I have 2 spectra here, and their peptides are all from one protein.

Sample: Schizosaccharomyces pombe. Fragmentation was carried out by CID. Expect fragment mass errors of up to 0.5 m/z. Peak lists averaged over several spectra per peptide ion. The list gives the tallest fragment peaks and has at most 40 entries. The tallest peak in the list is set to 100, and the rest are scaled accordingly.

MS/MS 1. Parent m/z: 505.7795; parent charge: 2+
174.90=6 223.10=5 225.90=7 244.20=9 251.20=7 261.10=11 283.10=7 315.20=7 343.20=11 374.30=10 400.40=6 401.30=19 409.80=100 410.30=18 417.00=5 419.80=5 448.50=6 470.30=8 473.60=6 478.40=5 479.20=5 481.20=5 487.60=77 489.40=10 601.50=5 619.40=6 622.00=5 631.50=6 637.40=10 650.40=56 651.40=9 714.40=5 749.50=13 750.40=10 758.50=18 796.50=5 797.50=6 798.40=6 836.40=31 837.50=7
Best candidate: SSSVYLLNK
Match confidence: 99%
Annotation: y2 at 261.10; y3 at 374.30; y4 at 487.60; y5 at 650.40; y6 at 749.50; y7 at 836.40; b2 at 174.90; b6 at 637.40; y4-NH3 at 470.30; y7-H2O²⁺ at 409.80; b4-H2O at 343.20; b6-H2O at 619.40; y5 M+1 at 651.40; y7 M+1 at 837.50

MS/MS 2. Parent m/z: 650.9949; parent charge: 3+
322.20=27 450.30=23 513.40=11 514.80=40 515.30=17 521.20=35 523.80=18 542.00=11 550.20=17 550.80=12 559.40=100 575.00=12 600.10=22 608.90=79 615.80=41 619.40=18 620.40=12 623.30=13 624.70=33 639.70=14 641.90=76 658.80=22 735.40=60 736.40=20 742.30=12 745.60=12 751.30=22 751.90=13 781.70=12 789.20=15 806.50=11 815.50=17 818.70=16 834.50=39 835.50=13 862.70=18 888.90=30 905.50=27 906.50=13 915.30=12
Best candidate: QM(ox)NQTGIGSLAVVDAQFR
Match confidence: 98%
Annotation: y2 at 322.20; y3 at 450.30; y4 at 521.20; y6 at 735.40; y7 at 834.50; y8 at 905.50; y15²⁺ at 781.70; b10²⁺ at 523.80; b11²⁺ at 559.40; b12²⁺ at 608.90; b15²⁺ at 751.30; b16²⁺ at 815.50; b17²⁺ at 888.90; b10-H2O²⁺ at 514.80; b16-H2O²⁺ at 806.50; b5 or y5-NH3 at 619.40; y6 M+1 at 736.40; y7 M+1 at 835.50; y8 M+1 at 906.50

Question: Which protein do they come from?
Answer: Protein sds23/moc1 (sds23, Q09826).

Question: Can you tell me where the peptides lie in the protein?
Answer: QMNQTGIGSLAVVDAQFR (233-250), SSSVYLLNK (266-274).

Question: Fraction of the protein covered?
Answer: 27/408 residues (7%).